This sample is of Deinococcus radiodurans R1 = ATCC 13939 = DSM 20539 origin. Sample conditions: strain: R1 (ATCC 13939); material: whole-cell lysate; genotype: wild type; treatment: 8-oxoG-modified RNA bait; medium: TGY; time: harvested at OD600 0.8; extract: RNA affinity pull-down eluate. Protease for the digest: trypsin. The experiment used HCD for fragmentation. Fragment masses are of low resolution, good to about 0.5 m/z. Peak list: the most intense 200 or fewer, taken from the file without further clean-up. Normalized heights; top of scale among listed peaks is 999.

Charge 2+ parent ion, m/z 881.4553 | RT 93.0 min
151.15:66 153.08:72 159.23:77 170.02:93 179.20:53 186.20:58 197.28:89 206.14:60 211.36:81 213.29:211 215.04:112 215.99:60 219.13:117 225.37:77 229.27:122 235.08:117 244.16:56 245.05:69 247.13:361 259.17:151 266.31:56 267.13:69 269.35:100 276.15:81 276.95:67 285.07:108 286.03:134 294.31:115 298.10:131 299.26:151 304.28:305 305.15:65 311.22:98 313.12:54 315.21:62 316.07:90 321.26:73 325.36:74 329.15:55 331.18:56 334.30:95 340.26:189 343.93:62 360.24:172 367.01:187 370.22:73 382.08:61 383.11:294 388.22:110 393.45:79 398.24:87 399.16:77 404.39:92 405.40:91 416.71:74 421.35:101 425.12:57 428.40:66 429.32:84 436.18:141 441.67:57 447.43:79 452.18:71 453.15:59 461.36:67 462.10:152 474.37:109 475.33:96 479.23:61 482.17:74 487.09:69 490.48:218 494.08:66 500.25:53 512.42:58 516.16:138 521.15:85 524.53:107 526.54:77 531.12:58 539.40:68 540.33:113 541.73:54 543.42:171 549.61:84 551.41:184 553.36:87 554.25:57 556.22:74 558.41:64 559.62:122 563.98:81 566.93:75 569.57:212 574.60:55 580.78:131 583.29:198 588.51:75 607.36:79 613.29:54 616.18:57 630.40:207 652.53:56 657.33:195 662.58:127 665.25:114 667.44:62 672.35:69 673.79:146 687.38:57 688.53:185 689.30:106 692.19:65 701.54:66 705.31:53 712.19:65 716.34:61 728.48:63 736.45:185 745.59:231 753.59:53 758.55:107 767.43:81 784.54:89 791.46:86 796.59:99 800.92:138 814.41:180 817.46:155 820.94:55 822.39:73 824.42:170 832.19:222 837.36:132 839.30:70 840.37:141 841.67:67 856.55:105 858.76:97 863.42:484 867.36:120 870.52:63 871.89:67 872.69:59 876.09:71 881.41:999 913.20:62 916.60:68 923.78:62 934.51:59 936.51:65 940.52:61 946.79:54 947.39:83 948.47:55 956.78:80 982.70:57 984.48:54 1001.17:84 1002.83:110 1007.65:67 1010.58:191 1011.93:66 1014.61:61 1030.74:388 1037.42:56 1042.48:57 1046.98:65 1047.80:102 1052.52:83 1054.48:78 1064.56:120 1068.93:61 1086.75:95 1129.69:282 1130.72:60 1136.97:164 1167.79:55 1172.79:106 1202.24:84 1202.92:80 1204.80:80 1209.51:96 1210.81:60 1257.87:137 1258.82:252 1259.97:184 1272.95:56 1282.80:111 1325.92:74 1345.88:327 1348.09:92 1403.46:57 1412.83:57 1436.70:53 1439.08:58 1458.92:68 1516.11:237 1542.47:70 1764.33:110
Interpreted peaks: 559.62 y5, 688.53 y6 +E, 817.46 y7 +E, 916.60 y8 +V, 1030.74 y9 +N, 1129.69 y10 +V, 1258.82 y11 +E, 1345.88 y12 +S, 673.79 y12^2, 1458.92 y13 +L, 1516.11 y14 +G, 247.13 b2 +FV, 304.28 b3 +G, 299.26 y3-H2O, 229.27 b2-H2O or y2-NH3, 1130.72 y10 iso1, 1259.97 y11 iso1
Suggested sequence: FVGLSEVNVEEIEAAR
Confidence: 99%
Chemical formula: C77H124N20O27
Theoretical neutral mass: 1760.8945 Da
Mass error: +0.9 ppm
Explained intensity: 16%
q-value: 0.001
Protein match: Oxidoreductase, putative (DR_1890, Q9RT75)
Taxon: Deinococcus radiodurans
Neutral mass: 1760.896 Da